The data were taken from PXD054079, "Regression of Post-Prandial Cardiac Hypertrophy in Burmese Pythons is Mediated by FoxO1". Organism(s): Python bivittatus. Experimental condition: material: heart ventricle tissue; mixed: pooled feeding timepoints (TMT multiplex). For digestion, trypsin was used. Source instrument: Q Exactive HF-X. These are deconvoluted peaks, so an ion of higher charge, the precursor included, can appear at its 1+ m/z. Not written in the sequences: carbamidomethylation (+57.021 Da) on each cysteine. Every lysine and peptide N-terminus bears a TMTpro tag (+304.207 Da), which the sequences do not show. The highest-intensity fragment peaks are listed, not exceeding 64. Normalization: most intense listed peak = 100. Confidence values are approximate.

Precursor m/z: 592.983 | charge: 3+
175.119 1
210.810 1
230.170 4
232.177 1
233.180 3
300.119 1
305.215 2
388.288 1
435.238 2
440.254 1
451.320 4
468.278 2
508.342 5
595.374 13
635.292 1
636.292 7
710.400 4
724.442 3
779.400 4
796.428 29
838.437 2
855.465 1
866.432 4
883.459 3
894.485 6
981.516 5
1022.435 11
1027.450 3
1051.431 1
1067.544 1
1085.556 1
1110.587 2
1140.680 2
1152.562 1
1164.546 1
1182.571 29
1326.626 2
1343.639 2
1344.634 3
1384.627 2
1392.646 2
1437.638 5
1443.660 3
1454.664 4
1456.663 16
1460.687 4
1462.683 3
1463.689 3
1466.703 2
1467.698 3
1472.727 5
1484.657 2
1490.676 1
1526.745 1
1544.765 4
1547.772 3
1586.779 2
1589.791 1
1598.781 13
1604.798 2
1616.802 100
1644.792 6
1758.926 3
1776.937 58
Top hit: YRGDSPSDSGK, probability 99%
Formula: C63[13C]14H123N17[15N]4O26
Matched intensity: 41%
Backbone bonds with an ion: 7 of 10
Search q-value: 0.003
From protein: Succinate dehydrogenase assembly factor 2, mitochondrial (SDHAF2, A0A9F2R981)
Organism: Python bivittatus
Neutral mass: 1775.927 Da
Specificity: one end was not made by the enzyme
Stretches of unproven order: R2-D4, P6-S7
Peaks accounted for:
mz,ion
1776.937,precursor
796.428,b4
1182.571,b8
595.374,y3
894.485,y6
981.516,y7
508.342,y2
866.432,b5-17
779.400,b4-17
710.400,y4
451.320,y1
883.459,b5
305.215,tag ion
1326.626,b10
468.278,b1
855.465,a5
1067.544,b7
300.119,internal DSP